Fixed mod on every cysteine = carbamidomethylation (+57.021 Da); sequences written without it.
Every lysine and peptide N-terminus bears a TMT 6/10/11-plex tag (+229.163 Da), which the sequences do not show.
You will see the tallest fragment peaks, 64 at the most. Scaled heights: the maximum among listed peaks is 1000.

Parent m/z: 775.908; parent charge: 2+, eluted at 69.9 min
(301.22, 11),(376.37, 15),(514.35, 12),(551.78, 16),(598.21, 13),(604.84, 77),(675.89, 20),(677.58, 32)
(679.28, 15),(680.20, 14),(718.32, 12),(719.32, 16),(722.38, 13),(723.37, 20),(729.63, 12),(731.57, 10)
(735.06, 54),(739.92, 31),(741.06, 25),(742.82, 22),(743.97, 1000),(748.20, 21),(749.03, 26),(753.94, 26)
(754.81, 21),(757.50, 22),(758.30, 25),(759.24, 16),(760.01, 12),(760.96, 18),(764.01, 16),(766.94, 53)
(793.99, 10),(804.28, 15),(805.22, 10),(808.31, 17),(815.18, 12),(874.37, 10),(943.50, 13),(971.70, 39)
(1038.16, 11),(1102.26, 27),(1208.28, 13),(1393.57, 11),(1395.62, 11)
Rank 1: AVNYMYM[+15.9949]GK - 90%
Molecular formula: C64[13C]8H113N13[15N]2O18S2
Calculated monoisotopic mass: 1549.8039 Da
Explained intensity: 7%
Backbone bonds with an ion: 2 of 8
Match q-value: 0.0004
Residues the ladder does not order: A1-Y4, M5-Y6, M7-K9
Peak annotations:
b4	677.58
precursor-H2O++	766.94
b6	971.70

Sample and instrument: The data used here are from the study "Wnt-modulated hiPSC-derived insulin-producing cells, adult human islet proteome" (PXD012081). Species of origin: Homo sapiens. Conditions of this sample: run type: fraction series; material: hiPSC-derived pancreatic endocrine cells and adult pancreatic islets (mixed in TMT pool); extract: basic pH reversed-phase peptide fraction. The enzyme used for digestion was trypsin. How were the spectra acquired? On Orbitrap Fusion, using CID. Fragment tolerance: 0.5 m/z.